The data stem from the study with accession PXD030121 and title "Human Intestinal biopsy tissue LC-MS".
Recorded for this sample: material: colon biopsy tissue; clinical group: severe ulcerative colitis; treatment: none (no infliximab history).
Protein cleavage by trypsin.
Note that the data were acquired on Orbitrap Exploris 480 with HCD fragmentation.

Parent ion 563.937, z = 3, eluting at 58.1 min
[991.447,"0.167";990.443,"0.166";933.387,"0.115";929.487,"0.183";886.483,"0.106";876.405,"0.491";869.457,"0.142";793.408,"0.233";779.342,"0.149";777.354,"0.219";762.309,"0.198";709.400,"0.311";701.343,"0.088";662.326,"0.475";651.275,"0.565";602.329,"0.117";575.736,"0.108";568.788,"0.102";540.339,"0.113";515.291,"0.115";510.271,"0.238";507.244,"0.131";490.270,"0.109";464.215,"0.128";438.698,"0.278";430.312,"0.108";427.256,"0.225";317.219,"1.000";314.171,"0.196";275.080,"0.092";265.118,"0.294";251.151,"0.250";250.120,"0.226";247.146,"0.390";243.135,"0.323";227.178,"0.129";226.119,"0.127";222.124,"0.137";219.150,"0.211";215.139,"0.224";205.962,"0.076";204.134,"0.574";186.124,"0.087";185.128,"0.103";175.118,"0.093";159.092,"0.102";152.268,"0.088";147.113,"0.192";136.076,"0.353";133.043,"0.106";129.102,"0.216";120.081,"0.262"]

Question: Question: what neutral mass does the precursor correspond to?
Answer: 1688.789 Da, obtained as 3 × (m/z − 1.00728).

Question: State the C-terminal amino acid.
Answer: Lysine, K.

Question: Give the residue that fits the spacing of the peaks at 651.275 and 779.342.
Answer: They sit 128.067 apart, and that matches glutamine (Q) (residue mass 128.059).

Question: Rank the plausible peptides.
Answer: LEALLC(cam)GGPQGAC(cam)SEK
ID confidence: 99%

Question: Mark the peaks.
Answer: y1-H2O 129.102, imm(C(cam)) 133.043, y1 147.113, a2 215.139, b2 243.135, internal C(cam)GG 275.080, b3 314.171, b4 427.256, y8++ 438.698, b5 540.339, y11++ 575.736, y6 651.275, y7-NH3 762.309, y7 779.342, y10 990.443, y10 iso1 991.447

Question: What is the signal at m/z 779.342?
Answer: Identity of m/z 779.342: y7 - the last 7 residues (QGACSEK), charge 1+.

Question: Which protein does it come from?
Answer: Marginal zone B- and B1-cell-specific protein (MZB1, Q8WU39), residues 166 to 181.

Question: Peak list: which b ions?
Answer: b2, b3, b4 and b5.